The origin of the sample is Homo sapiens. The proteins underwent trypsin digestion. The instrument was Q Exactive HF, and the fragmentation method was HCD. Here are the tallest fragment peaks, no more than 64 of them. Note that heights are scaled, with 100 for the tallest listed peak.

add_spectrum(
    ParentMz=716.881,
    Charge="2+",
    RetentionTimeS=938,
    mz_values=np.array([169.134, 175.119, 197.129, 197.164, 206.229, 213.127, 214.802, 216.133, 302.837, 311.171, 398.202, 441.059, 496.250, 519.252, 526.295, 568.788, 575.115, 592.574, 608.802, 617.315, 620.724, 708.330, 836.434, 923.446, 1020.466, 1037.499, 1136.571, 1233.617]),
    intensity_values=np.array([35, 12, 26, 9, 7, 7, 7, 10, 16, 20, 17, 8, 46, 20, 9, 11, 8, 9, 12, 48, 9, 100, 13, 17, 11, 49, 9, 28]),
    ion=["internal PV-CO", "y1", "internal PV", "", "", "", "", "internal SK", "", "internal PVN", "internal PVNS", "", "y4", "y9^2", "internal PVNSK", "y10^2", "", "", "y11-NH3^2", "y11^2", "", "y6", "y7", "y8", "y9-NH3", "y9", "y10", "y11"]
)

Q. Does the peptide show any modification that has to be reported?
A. The answer is no.

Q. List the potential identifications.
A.
  AKPVNSKPDSAYR	confident, 99%

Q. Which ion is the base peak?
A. You are looking at y6 at m/z 708.330, which corresponds to the last 6 residues (PDSAYR), charge 1+.

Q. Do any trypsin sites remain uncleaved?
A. Missed sites: 0.